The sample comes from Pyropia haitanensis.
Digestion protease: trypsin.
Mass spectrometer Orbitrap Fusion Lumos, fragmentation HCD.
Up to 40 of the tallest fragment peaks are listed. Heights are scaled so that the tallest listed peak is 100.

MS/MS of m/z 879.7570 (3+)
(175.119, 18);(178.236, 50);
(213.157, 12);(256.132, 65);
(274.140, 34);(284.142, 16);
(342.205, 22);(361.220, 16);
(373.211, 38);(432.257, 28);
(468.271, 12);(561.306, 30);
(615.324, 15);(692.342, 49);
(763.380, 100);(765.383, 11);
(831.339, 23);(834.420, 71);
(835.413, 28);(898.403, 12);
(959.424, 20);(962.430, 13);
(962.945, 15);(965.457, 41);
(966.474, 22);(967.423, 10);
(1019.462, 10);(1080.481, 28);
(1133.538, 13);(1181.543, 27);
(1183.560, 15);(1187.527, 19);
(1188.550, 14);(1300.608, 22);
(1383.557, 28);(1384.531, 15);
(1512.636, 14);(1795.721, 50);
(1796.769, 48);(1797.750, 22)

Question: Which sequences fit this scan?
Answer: SSVVLEVKPWESDTDMAAM(ox)EAAVR 0.99

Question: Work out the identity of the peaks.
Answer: 175.119 = y1+, 256.132 = b3-H2O+, 274.140 = b3+, 284.142 = internal PW, 342.205 = internal VLE, 373.211 = b4+, 615.324 = b6+, 692.342 = y6+, 763.380 = y7+, 834.420 = y8+, 898.403 = y16++, 962.430 = y17++, 965.457 = y9+, 1080.481 = y10+, 1181.543 = y11+, 1512.636 = y14+